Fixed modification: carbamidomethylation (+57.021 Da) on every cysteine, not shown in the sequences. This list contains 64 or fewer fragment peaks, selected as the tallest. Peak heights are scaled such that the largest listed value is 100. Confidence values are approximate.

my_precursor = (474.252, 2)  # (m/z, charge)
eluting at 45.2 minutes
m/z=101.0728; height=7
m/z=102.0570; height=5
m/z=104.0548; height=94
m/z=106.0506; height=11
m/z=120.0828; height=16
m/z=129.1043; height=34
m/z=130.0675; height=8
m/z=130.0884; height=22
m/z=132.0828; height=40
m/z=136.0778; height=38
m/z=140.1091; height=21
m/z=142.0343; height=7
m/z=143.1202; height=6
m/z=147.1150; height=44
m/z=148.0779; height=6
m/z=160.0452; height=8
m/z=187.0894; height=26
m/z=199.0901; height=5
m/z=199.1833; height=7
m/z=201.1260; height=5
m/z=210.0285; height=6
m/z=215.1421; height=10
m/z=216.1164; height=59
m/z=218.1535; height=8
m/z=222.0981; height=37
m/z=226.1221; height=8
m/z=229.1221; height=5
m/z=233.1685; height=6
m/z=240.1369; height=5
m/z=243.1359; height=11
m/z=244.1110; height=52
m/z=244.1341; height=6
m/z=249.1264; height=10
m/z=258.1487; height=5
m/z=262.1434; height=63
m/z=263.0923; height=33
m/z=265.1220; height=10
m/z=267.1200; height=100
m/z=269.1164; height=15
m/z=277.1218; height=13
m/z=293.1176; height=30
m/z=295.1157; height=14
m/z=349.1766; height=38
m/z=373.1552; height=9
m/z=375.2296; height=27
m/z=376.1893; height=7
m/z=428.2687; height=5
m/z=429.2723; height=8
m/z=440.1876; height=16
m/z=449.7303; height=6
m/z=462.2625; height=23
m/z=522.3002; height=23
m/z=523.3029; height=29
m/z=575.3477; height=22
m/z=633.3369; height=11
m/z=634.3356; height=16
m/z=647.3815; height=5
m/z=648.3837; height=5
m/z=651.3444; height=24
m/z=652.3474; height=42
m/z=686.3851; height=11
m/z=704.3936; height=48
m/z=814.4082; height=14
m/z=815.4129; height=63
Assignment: GWEIISDK
Match probability: 0.99
Molecular formula: C43H66N10O14 | Matched intensity: 32% | Neutral mass: 946.489 Da
Fragment matches: 147.1150 y1, 262.1434 y2, 349.1766 y3, 462.2625 y4, 575.3477 y5, 704.3936 y6, 244.1110 b2, 373.1552 b3, 129.1043 y1-H2O, 130.0884 y1-NH3, 244.1341 y2-H2O, 686.3851 y6-H2O, 216.1164 a2, 102.0570 imm. E
Probably co-isolated: MYEFLDK (2+, m/z 473.23): 295.1157 b2, 375.2296 y3, 522.3002 y4, 651.3444 y5, 814.4082 y6

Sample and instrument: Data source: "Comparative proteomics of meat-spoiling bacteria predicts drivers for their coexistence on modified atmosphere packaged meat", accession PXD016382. The sample: material: bacterial cells; medium: meat simulation medium; time: exponential growth phase. Proteins were digested with trypsin. MS/MS on Q Exactive HF-X, fragmentation by HCD.